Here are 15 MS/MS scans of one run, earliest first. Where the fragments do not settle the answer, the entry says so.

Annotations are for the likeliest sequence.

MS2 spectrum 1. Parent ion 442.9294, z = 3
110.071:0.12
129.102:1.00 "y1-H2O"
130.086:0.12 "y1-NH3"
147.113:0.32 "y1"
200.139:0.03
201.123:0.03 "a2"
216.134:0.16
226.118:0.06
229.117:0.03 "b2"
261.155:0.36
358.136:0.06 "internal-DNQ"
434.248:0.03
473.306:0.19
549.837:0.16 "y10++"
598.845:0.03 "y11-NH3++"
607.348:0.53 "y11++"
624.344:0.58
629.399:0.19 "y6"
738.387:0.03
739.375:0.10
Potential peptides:
1) IDNQVKPVASKK (confidence 90%)

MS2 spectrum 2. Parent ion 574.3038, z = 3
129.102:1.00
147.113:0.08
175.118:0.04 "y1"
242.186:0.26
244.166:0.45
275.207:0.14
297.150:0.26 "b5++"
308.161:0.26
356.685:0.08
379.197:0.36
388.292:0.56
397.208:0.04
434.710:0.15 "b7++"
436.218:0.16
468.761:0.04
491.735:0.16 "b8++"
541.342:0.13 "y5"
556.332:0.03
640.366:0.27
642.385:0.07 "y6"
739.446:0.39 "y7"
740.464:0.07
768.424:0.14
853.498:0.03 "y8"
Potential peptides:
1) RNQHGFQNPTGPVIR (confidence 90%)

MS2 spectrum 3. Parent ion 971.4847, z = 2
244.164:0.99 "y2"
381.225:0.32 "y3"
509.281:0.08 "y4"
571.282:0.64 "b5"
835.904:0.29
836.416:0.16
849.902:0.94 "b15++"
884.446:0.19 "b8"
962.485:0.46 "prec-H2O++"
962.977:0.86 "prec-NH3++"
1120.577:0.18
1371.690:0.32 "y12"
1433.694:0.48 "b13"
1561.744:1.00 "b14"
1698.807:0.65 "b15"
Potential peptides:
1) RVEADLAEYGTVEQHPK (confidence 90%)

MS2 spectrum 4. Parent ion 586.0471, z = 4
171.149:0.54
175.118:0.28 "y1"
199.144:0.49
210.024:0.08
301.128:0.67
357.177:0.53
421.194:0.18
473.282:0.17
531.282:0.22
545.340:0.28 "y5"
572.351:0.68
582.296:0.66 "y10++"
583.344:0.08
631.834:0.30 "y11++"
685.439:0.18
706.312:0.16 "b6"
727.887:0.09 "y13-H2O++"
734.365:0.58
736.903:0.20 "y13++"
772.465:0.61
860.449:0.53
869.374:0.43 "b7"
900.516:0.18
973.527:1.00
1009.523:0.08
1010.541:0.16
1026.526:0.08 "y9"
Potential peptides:
1) DGETRFYPLVHNTHESGILR (confidence 90%)
Probably co-isolated: AAEQSIVNALR [z=2] - 473.28 is y4, 572.35 is y5, 772.47 is y7, 900.52 is y8

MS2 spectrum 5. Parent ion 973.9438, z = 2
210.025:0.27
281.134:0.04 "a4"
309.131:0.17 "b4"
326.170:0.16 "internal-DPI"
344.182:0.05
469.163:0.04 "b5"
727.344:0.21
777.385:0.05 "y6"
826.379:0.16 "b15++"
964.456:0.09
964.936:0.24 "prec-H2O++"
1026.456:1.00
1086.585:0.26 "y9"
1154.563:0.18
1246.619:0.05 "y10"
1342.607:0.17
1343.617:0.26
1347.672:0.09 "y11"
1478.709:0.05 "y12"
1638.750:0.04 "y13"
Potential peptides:
1) GGGHC[+57.0215]MTC[+57.0215]PIVRDPINY (confidence 90%)

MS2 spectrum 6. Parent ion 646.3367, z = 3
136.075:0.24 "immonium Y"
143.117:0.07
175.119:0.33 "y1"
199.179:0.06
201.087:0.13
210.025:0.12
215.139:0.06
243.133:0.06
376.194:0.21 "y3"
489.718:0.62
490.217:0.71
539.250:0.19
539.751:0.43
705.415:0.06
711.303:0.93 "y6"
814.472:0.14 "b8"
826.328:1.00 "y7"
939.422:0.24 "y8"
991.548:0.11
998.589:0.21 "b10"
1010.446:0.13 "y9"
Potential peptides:
1) VKVALDTSIALDGYDSNR (confidence 90%)

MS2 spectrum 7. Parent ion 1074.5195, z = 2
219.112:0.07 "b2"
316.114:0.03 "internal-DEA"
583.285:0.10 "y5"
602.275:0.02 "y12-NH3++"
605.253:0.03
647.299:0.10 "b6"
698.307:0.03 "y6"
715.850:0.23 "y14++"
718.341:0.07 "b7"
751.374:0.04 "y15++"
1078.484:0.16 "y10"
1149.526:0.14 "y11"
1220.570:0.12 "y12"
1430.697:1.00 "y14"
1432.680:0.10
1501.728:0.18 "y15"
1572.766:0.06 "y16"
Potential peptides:
1) AFLDEAAPLAAGSHVDSTGYR (confidence 90%)

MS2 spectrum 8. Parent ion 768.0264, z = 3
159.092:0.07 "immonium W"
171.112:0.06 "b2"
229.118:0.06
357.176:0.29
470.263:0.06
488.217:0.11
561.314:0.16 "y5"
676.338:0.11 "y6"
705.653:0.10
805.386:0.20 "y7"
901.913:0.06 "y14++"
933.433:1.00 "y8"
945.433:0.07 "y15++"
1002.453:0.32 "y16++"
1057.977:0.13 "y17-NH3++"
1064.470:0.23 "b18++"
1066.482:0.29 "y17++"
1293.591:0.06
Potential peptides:
1) AVQNSWRPDEWQEDAALMR (confidence 99%)

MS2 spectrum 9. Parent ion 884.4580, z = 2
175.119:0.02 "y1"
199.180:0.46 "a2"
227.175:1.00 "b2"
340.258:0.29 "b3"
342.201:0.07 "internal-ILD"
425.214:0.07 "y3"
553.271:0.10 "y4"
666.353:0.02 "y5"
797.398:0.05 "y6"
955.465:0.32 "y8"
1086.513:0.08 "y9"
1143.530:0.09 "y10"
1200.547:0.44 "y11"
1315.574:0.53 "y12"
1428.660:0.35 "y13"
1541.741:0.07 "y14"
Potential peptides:
1) ILILDGGMGTMIQSYR (confidence 99%)

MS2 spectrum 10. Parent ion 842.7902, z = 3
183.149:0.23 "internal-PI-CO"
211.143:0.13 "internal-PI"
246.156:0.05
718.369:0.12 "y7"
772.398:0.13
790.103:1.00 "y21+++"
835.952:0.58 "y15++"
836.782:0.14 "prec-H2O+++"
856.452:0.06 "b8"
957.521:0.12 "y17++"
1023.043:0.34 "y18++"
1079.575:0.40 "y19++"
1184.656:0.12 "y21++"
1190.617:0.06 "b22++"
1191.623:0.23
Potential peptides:
1) GTPILMKDIREEAIQLGLNEASK (confidence 90%)

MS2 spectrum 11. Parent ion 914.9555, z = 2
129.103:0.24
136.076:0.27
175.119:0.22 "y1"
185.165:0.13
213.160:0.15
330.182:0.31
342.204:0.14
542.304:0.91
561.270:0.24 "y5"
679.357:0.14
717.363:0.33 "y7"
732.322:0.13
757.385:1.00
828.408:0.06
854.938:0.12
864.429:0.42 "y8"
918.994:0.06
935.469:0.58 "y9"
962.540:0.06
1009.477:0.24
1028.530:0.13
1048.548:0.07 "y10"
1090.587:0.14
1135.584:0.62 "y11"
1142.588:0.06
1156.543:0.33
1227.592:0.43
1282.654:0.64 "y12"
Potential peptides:
1) MSNTLFSLAFGVGSQNR (confidence 99%)

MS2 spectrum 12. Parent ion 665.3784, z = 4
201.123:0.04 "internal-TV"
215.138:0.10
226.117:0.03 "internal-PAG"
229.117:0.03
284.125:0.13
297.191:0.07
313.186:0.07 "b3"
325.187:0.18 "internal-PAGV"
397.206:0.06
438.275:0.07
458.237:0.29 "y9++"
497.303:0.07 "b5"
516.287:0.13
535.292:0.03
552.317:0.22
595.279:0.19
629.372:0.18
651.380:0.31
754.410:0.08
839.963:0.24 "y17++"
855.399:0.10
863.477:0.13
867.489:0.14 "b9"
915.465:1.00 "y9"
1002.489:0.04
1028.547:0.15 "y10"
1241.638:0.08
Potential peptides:
1) IAQLAIEAGIPAGVLNVLPGYGHTVGK (confidence 60%)
Probably co-isolated: THNLEPYFESFINNLR [z=3] - 516.29 is y4, 595.28 is b5, 629.37 is y5, 855.40 is b7

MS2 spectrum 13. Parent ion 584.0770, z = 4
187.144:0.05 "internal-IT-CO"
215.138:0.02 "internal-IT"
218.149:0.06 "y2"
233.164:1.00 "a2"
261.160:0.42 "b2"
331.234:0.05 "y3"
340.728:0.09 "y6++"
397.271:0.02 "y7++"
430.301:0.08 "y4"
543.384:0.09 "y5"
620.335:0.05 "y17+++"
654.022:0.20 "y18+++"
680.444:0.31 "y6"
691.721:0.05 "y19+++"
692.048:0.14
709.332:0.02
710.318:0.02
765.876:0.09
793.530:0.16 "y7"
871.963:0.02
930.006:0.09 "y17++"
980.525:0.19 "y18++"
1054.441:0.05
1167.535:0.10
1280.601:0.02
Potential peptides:
1) IFITGGEHDLTENIIHLVLAK (confidence 90%)

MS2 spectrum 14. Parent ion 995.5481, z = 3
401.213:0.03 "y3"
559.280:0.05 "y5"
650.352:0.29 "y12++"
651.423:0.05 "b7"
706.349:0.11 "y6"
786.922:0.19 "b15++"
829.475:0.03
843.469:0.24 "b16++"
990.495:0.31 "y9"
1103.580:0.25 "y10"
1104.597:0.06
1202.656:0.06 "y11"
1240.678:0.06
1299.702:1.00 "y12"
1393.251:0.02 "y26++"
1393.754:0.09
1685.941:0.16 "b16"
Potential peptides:
1) AKGPALLFEKPTGFDIPVLGNLFGTPER (confidence 90%)

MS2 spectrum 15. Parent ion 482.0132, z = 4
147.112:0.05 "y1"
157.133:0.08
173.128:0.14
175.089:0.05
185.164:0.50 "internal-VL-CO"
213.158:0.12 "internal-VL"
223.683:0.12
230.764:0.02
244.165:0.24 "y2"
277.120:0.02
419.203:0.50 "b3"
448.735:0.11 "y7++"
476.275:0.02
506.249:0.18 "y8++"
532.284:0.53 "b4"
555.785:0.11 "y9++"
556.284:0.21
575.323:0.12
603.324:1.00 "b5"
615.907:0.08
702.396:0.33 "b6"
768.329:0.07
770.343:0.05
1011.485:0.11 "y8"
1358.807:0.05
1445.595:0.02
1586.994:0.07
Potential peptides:
1) RFDLAVLVDC[+57.0215]LEHLPK (confidence 99%)

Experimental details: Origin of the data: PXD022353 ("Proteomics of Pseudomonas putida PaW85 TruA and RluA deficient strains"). organism=Pseudomonas putida KT2440. Sample conditions: strain: PaW85 (KT2440 isogenic); material: whole cells; genotype: wild type; medium: M9 glucose + casamino acids; time: mid-log phase. Protease for the digest: trypsin. MS used: LTQ Orbitrap XL.